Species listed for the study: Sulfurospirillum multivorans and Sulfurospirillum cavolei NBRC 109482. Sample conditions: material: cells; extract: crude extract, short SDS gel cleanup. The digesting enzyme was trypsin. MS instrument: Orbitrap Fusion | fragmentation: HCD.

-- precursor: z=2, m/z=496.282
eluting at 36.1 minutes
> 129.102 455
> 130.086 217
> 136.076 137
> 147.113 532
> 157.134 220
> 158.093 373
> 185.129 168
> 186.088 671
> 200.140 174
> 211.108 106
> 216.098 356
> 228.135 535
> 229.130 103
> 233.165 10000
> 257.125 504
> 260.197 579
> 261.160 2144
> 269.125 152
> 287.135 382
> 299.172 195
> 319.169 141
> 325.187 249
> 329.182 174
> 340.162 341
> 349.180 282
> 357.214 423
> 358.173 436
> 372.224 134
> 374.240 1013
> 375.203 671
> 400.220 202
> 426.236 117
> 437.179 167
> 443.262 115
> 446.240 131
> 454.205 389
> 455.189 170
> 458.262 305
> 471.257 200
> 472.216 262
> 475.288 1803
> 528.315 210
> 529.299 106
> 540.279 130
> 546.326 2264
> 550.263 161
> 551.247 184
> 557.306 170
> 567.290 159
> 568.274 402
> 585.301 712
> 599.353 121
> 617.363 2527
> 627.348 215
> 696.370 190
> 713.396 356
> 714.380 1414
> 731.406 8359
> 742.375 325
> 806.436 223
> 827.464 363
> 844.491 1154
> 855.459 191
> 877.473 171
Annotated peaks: 147.11: y1; 260.20: y2; 374.24: y3; 475.29: y4; 546.33: y5; 617.36: y6; 731.41: y7; 844.49: y8; 261.16: b2; 375.20: b3; 446.24: b4; 129.10: y1-H2O; 130.09: y1-NH3; 357.21: y3-NH3; 458.26: y4-NH3; 528.32: y5-H2O; 529.30: y5-NH3; 599.35: y6-H2O; 713.40: y7-H2O; 714.38: y7-NH3; 827.46: y8-NH3; 358.17: b3-NH3; 233.17: a2; 158.09: int(NA-CO); 186.09: int(NA); 200.14: int(LN-CO); 216.10: int(TN); 228.14: int(LN); 257.13: int(NAA); 269.13: int(ATN-H2O); 287.14: int(ATN); 299.17: int(LNA); 329.18: int(TNL); 400.22: int(ATNL)
Leading candidate: FLNAATNLK
How sure: 0.99
PTMs: none
Formula: C45H74N12O13
Calculated mass: 990.5498 Da
Bonds covered: 8 of 8
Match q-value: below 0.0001
Protein's organism: Sulfurospirillum multivorans
Residues whose order the peaks leave open: none